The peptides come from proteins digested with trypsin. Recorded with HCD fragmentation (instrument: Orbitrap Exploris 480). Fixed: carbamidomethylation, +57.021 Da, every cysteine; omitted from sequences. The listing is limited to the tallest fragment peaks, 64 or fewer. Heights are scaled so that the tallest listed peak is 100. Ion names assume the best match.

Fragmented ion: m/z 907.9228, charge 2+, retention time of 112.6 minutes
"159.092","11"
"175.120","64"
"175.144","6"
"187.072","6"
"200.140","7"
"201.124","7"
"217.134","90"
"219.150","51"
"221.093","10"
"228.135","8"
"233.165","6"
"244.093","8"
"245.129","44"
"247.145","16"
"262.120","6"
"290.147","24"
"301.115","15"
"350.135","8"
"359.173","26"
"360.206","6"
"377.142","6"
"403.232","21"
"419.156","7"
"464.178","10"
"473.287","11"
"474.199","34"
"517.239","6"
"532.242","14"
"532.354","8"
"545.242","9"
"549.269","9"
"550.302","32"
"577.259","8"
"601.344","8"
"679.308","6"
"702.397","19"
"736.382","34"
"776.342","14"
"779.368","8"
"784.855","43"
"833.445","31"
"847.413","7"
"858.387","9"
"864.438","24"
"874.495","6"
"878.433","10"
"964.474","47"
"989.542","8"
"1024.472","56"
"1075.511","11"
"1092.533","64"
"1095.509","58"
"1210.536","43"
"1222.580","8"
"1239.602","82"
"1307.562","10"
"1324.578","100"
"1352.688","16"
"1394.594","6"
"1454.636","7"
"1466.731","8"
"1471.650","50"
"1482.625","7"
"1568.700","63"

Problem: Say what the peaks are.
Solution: 175.120 is y1 +R, 290.147 is y2 +D, 403.232 is y3 +I, 550.302 is y4 +F, 736.382 is y5 +W, 864.438 is y6 +Q, 1024.472 is y7 +C, 1095.509 is y8 +A, 1210.536 is y9 +D, 1324.578 is y10 +N, 1471.650 is y11 +F, 1568.700 is y12 +P, 784.855 is y12^2, 858.387 is y13^2 +F, 247.145 is b2 +VF, 847.413 is y6-NH3, 1307.562 is y10-NH3, 776.342 is y12-NH3^2, 1394.594 is b11-H2O, 219.150 is a2, 187.072 is DA internal, 217.134 is FP-CO internal, 245.129 is FP internal, 262.120 is FN internal, 301.115 is NDA internal, 359.173 is PFN internal, 474.199 is PFND internal, 545.242 is PFNDA internal, 159.092 is immonium W

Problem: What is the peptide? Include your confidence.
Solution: VFPFNDACQWFIDR, confident, 99%

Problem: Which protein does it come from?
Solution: Dynamin-type G domain-containing protein (A0A8R2C8T2), residues 559 to 572; number of other genes with the same peptide: 1.

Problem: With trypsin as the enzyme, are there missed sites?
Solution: It has none.

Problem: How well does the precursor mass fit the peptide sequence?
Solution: We calculate m/z 907.9196, so the error is +3.5 ppm.

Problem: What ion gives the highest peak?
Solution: At m/z 1324.578: y10, corresponding to the last 10 residues (NDACQWFIDR), charge 1+.